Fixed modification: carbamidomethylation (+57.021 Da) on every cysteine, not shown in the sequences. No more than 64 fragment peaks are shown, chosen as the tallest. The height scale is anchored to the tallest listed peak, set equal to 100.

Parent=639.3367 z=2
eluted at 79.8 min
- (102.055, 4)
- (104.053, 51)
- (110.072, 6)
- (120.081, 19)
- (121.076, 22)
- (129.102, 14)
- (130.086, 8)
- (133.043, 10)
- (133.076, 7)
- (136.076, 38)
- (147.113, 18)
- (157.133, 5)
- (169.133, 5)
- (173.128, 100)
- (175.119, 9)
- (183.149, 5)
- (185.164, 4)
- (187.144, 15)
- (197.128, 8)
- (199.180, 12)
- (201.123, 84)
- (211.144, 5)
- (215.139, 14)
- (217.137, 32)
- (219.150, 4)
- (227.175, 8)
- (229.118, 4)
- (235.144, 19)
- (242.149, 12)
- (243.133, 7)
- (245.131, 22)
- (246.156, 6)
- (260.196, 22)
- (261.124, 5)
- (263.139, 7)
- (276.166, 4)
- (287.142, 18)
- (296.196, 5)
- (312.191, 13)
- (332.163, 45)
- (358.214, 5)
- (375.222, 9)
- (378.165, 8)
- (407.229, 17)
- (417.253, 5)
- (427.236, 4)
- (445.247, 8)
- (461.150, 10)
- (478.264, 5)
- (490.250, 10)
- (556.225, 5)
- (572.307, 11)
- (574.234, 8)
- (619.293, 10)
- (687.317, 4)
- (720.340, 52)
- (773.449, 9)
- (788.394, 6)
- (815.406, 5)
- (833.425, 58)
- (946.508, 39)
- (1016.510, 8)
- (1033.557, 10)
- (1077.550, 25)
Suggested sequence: SLMLLTEDDLK
Confidence in the match: 99%
Modifications: none
Molecular formula: C55H96N12O20S
Monoisotopic mass: 1276.6585 Da
Mass error: +0.3 ppm
Cleavages seen: 9 of 10
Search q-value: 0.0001
Taxon: Giardia intestinalis
Fragment assignments:
E immonium 102.055
M immonium 104.053
y1-H2O 129.102
y1-NH3 130.086
y1 147.113
a2 173.128
int LT-CO 187.144
int LT-H2O 197.128
int LL-CO 199.180
b2 201.123
int LT 215.139
int LM-CO 217.137
int LL 227.175
int DL 229.118
int LM 245.131
y2 260.196
b3 332.163
int LML 358.214
y3 375.222
a4 417.253
b4-H2O 427.236
b4 445.247
int TEDD 461.150
y4 490.250
y5 619.293
y6 720.340
y7-H2O 815.406
y7 833.425
y8 946.508
y9 1077.550

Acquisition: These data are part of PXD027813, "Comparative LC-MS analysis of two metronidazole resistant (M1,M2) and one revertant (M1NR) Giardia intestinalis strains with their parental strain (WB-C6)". The material is from Giardia lamblia ATCC 50803. Experimental condition: material: trophozoite cells; medium: TYI-S-33; strain: WB-C6; genotype: parental, metronidazole sensitive. The digest was prepared with trypsin. Note that the data were acquired on Q Exactive Plus with HCD fragmentation.